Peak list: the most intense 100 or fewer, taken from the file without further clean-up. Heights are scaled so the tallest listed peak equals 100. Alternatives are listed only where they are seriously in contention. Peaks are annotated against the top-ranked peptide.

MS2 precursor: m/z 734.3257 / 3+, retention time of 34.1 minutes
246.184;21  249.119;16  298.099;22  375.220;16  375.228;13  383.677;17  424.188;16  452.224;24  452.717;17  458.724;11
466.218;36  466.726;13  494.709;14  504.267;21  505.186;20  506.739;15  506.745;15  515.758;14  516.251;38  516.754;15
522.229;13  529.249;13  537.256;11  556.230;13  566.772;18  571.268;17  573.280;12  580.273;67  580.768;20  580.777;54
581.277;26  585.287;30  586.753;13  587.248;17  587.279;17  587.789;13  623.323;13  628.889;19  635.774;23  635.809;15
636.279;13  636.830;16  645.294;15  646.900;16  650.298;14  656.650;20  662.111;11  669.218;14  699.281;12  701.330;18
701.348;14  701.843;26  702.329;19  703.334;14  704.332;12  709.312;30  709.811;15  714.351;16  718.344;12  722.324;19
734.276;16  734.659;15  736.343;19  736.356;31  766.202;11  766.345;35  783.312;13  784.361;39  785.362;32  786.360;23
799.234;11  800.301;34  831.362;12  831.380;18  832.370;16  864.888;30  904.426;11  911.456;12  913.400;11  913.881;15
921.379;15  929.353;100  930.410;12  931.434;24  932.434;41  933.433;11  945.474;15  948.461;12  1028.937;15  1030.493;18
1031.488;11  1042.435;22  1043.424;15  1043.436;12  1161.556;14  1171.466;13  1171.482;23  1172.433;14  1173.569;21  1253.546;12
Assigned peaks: y2 (246.184); y3 (375.220); y4 (504.267); y6 (800.301); y7 (929.353); y8 (1042.435); y9 (1171.482); y10²⁺ (635.774); y11²⁺ (709.312); b8 (784.361); b9 (931.434); b9²⁺ (466.218); b10 (1030.493); b10²⁺ (515.758); b11²⁺ (580.273); b13²⁺ (701.330); b16²⁺ (913.881); y6-H3PO4 (702.329); y7-H3PO4 (831.380); y9-H3PO4²⁺ (537.256); y16-NH3²⁺ (921.379); b8-H2O (766.345); b8-H2O²⁺ (383.677); b9-H2O (913.400); b10-H2O²⁺ (506.745); b11-H2O²⁺ (571.268); b16-H3PO4²⁺ (864.888); b11²⁺ M+1 (580.777); b11²⁺ M+2 (581.277); y10²⁺ M+1 (636.279); y6-H3PO4 M+1 (703.334); y6-H3PO4 M+2 (704.332); y11²⁺ M+1 (709.811); b8 M+1 (785.362); b8 M+2 (786.360); b10 M+1 (1031.488); y8 M+1 (1043.436)
Suggested sequence: EGRPSGEAFVELES[+79.9663]EEEVK
Certainty: confident
Backbone bonds with an ion: 9 of 18
Protein match: Heterogeneous nuclear ribonucleoprotein H2 (HNRNPH2, P55795)
Organism: Homo sapiens
Precursor neutral mass: 2199.955 Da

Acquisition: The sample was obtained from Homo sapiens. HEK293T cells expressing GFP-fused SRC kinase domain variants were compared with GFP-only control cells. Phosphopeptides were enriched and analysed by phosphoproteomics to study the effects of the variants. Recorded for this sample: strain: HEK293T; material: cell lysate; extract: TiO2 phosphopeptide enrichment. The peptides result from digestion with trypsin.